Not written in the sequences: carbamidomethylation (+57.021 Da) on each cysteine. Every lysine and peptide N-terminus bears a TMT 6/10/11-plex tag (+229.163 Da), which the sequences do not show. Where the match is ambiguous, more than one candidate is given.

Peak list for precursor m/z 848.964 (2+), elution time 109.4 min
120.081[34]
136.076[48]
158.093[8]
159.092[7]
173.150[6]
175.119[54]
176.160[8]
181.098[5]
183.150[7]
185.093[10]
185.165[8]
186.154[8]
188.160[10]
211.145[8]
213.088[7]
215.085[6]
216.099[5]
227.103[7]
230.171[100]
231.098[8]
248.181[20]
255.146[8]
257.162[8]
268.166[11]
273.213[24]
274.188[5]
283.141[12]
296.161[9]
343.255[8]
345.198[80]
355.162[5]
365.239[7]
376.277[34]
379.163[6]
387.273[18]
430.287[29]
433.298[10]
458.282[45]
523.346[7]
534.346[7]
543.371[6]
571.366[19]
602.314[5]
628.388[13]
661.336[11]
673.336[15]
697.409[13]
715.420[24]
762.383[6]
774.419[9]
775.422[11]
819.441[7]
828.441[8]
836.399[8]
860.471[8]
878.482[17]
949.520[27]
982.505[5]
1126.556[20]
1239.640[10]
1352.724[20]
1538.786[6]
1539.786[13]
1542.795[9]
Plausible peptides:
* DLIGSYAMTELVR - 99%
Chemical formula: C72[13C]4H126N17[15N]O23S
Calculated mass: 1695.9068 Da
Matched intensity: 61%
Cleavages seen: 10 of 12
From protein: Splicing regulator ARVCF (Arvcf, P98203)
Location: 745-757
Precursor neutral mass: 1695.913 Da
Stretches of unproven order: M8-E10
Fragment ions:
175.12 → y1 +R
274.19 → y2 +V
387.27 → y3 +L
819.44 → y7
982.51 → y8 +Y
1126.56 → y10 +GS
1239.64 → y11 +I
1352.72 → y12 +L
345.20 → b1 +D
458.28 → b2 +L
571.37 → b3 +I
628.39 → b4 +G
715.42 → b5 +S
878.48 → b6 +Y
949.52 → b7 +A
158.09 → y1-NH3
257.16 → y2-NH3
697.41 → b5-H2O
860.47 → b6-H2O
430.29 → a2
543.37 → a3
213.09 → internal TE-H2O
231.10 → internal TE
379.16 → internal GSYA
136.08 → immonium Y
230.17 → whole tag

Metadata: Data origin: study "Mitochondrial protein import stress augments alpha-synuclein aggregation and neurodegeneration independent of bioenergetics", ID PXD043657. The sample was prepared from Mus musculus. Recorded for this sample: material: spinal cord, Triton X-100 insoluble fraction; extract: 0.5% Triton X-100 insoluble fraction. For digestion, trypsin was used. Instrument | Orbitrap Fusion Lumos.